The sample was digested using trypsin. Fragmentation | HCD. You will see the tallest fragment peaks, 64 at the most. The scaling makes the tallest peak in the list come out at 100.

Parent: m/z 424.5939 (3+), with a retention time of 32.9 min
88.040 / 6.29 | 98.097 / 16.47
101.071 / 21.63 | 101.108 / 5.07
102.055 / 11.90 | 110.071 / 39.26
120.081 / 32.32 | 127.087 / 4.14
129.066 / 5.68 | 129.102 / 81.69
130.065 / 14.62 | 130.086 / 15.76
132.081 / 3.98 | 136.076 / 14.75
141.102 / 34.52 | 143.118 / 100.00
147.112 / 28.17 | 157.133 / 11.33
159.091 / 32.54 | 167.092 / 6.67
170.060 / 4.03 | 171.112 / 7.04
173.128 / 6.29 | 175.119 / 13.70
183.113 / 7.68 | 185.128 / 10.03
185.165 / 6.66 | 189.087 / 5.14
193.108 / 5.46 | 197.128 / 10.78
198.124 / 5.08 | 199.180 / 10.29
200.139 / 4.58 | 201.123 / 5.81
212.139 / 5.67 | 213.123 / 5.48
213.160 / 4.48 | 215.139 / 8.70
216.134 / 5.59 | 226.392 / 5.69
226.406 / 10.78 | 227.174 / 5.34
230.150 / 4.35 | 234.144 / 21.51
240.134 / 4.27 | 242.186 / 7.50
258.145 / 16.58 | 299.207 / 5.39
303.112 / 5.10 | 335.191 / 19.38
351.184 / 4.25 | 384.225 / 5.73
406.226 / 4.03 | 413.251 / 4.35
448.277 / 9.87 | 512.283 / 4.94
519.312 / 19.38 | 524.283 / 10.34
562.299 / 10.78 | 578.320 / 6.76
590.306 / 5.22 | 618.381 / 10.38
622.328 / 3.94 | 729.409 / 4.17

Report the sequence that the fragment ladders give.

Precursor m/z 424.5939 at 3+ works out to 1270.760 Da neutral mass.

Stepping through the y ions from the C-terminus, beginning from water plus a proton (19.018):
y1 147.112: +128.094 = K
y2 234.144: +87.032 = S
y3 335.191: +101.047 = T
y4 448.277: +113.086 = L/I
y5 519.312: +71.035 = A
y6 618.381: +99.069 = V
MH+ minus the last y ion: 653.39 = a gap, left open

b series, read from the N-terminus, starting from a proton (1.007):
b1 171.112: +170.105 = L/I with the terminal +57.02
b2 299.207: +128.095 = K
b3 413.251: +114.044 = N

From b 413.251, y 618.381 and the neutral mass: 241.14 = a gap (could be L/I + Q, in either order)

So far the sequence reads [Carbamidomethyl]-LKN{241.14}VALTSK, with masses in place of the unread parts. Leu and Ile weigh the same, so both are written L.

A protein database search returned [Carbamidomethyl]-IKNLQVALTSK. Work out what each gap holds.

The gap of 241.14 is LQ, calculated 241.143.
Calculated mass 1270.761 Da; observed 1270.760 Da.

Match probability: 0.85
Matched peaks: y1 (147.112) | y2 (234.144) | y3 (335.191) | y4 (448.277) | y5 (519.312) | y6 (618.381) | b1 (171.112) | b2 (299.207) | b3 (413.251) | y1-H2O (129.102) | y1-NH3 (130.086) | y2-H2O (216.134) | y7-NH3 (729.409) | b2-H2O++ (141.102) | b3-H2O++ (198.124) | a1 (143.118) | immonium Q (101.071) | immonium K (101.108)